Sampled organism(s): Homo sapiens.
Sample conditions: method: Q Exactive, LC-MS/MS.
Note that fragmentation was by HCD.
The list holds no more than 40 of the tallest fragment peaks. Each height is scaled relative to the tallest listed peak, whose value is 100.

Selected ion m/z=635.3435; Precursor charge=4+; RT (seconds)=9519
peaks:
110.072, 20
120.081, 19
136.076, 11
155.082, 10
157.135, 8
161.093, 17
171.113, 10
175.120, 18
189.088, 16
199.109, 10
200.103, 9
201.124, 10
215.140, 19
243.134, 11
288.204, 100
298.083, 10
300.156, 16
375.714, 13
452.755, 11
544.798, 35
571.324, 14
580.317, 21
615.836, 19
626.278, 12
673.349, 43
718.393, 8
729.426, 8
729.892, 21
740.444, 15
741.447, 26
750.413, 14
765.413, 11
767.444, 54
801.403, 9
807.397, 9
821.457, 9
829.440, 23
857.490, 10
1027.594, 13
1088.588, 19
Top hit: TSPTPGVGALGAALDAAPSHPVPADLR
Match confidence: 99%
Elemental formula: C111H180N32O36; Calculated mass: 2537.3238 Da; Precursor error: +8.3 ppm; Matched intensity: 72%; Protein's organism: Homo sapiens
Marked peaks:
y2: 288.204
y7: 767.444
y13++: 673.349
y10++: 544.798
y17++: 829.440
y14++: 729.892
y11++: 580.317
imm(H): 110.072
y12++: 615.836
y10: 1088.588
y1: 175.120
a2: 161.093
int. ALD: 300.156
b2: 189.088
y7-NH3: 750.413
y5: 571.324
y7-NH3++: 375.714
y8++: 452.755
y15++: 765.413
int. PT: 199.109
int. LG: 171.113
int. PG: 155.082
int. GAA: 200.103